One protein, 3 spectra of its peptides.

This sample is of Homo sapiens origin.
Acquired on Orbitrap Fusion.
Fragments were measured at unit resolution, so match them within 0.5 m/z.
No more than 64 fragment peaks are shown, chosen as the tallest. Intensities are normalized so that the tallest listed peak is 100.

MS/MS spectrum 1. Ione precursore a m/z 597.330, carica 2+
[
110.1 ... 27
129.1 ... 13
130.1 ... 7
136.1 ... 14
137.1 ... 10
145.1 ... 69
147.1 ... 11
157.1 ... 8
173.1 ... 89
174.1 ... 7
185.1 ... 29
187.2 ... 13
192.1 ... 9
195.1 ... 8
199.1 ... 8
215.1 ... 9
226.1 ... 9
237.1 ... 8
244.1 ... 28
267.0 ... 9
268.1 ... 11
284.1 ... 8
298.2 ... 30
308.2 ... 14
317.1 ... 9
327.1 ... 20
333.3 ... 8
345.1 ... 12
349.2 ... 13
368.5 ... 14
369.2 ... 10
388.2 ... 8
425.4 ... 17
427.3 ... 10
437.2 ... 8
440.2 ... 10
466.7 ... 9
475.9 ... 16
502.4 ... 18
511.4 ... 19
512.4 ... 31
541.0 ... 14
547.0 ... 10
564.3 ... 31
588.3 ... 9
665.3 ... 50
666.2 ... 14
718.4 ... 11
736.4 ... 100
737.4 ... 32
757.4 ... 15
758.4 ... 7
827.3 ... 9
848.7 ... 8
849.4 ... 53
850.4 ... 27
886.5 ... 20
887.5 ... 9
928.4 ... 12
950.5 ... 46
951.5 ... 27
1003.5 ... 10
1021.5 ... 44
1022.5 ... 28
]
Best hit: TAATLATHELR[Label:13C(6)15N(4)]
Conf.: secure
Fragment assignments: 736.4 -> y6, 173.1 -> b2, 145.1 -> a2, 849.4 -> y7, 665.3 -> y5, 950.5 -> y8, 1021.5 -> y9, 737.4 -> y6 iso1, 564.3 -> y4, 298.2 -> y2, 185.1 -> y1, 244.1 -> b3, 1022.5 -> y9 iso1, 850.4 -> y7 iso1, 951.5 -> y8 iso1, 110.1 -> imm. H, 327.1 -> b4-H2O, 511.4 -> y9^2 or b6-H2O, 425.4 -> y7^2, 475.9 -> y8^2, 666.2 -> y5 iso1, 345.1 -> b4, 718.4 -> y6-H2O, 427.3 -> y3, 547.0 -> y10^2, 1003.5 -> y9-H2O, 440.2 -> b5-H2O, 317.1 -> a4, 226.1 -> b3-H2O, 588.3 -> parent-H2O^2, 333.3 -> y5^2

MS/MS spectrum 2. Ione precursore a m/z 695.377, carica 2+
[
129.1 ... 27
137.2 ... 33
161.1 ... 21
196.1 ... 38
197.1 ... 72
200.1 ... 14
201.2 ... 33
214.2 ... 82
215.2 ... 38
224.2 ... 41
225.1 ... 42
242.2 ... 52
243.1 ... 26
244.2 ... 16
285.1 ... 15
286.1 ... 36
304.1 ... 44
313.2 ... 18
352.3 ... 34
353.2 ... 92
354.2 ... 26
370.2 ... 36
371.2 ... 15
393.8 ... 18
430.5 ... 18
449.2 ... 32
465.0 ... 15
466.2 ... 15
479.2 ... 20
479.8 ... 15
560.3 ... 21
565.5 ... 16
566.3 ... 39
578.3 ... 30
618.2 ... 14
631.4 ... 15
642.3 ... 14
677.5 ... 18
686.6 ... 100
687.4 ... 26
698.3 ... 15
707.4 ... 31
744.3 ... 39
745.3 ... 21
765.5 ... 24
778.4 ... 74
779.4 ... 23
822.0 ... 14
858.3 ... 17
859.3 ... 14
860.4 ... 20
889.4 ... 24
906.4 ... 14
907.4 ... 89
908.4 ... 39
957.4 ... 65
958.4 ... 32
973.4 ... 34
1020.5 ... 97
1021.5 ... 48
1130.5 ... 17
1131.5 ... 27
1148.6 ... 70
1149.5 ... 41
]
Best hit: QLQLEAEEQR[Label:13C(6)15N(4)]K[Label:13C(6)15N(2)]
Conf.: secure
Fragment assignments: 686.6 -> parent-H2O^2, 1020.5 -> y8, 353.2 -> b3-NH3, 907.4 -> y7, 214.2 -> a2, 778.4 -> y6, 1148.6 -> y9, 242.2 -> b2, 1021.5 -> y8 iso1, 225.1 -> b2-NH3, 1149.5 -> y9 iso1, 224.2 -> b2-H2O, 908.4 -> y7 iso1, 370.2 -> b3, 137.2 -> y1-H2O, 449.2 -> y3, 707.4 -> y5, 578.3 -> y4, 889.4 -> y7-H2O, 779.4 -> y6 iso1, 560.3 -> y4-H2O, 466.2 -> b4-NH3, 631.4 -> y10^2

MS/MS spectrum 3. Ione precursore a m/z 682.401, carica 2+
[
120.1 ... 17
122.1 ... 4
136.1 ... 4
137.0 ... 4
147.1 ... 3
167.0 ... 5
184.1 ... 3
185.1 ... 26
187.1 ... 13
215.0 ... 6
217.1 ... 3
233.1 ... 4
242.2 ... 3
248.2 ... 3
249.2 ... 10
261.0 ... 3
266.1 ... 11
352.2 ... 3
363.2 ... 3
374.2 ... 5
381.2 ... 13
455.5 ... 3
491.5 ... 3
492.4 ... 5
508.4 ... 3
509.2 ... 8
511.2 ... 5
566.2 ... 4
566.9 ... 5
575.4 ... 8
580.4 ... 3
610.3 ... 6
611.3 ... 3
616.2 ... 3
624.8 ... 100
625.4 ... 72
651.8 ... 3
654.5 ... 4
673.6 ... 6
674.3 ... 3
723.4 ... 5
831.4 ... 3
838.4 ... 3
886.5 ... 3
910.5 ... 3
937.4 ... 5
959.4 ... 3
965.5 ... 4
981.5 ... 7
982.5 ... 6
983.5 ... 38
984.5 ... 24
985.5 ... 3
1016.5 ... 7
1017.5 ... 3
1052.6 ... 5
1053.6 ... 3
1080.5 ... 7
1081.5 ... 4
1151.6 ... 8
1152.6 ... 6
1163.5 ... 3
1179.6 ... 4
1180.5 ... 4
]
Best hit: DVR[Label:13C(6)15N(4)]PYIVGAVVR[Label:13C(6)15N(4)]
Conf.: secure
Fragment assignments: 624.8 -> y11^2, 983.5 -> y9, 185.1 -> y1, 984.5 -> y9 iso1, 187.1 -> a2, 381.2 -> b3, 266.1 -> y2-H2O, 575.4 -> y10^2, 1080.5 -> b10, 981.5 -> b9, 215.0 -> b2, 610.3 -> y6, 511.2 -> y5, 723.4 -> y7, 1052.6 -> a10, 167.0 -> y1-H2O, 1179.6 -> b11, 136.1 -> imm. Y, 965.5 -> y9-H2O, 1081.5 -> b10 iso1, 1180.5 -> b11 iso1, 363.2 -> b3-H2O, 886.5 -> y8, 910.5 -> b8, 611.3 -> y6 iso1

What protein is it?
Leucine-rich repeat-containing protein 47 (LRRC47, Q8N1G4).

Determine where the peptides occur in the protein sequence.
DVRPYIVGAVVR (331-342), TAATLATHELR (371-381), QLQLEAEEQRK (415-425).

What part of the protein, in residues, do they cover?
Coverage: 34 of 583 residues, 6%.